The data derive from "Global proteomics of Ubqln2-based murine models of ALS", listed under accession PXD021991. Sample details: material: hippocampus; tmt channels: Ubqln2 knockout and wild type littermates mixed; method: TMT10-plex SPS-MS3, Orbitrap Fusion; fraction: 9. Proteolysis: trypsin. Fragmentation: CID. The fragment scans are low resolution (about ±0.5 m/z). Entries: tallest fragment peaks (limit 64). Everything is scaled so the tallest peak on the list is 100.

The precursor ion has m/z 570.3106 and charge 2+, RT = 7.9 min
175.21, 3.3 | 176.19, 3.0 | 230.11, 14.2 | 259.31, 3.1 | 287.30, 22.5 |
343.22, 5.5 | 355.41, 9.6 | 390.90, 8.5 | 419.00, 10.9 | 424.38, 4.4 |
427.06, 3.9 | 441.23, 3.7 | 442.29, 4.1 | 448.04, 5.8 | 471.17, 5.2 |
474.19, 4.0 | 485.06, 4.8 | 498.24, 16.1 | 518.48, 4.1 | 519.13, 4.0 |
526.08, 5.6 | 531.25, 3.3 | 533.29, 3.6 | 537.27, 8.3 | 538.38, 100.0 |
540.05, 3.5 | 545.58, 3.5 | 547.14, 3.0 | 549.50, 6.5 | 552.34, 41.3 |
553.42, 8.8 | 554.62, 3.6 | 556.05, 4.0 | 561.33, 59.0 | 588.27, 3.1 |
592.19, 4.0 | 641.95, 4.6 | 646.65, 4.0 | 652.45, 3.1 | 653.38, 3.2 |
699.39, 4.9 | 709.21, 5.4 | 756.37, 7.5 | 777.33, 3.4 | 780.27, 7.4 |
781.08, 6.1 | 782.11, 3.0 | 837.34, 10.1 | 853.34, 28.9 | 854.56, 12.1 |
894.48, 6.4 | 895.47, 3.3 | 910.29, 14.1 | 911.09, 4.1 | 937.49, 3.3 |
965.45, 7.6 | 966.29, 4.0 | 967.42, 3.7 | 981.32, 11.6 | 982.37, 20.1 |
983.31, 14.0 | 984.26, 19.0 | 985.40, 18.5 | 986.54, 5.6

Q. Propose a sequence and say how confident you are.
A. (tmt)-GPGGPGGAGGAR
Certainty: 99%
Alternatives: -

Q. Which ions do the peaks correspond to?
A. y1 at 175.21; y9 at 699.39; y10 at 756.37; y11 at 853.34; b1 at 287.30; b3 at 441.23; b4 at 498.24; b6 at 652.45; b9 at 837.34; b10 at 894.48; b11 at 965.45; y4-NH3 at 343.22; y6-NH3 at 471.17; a11 at 937.49; prec-H2O^2 at 561.33; b10 M+1 at 895.47; b11 M+1 at 966.29

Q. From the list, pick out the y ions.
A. y1, y9, y10 and y11.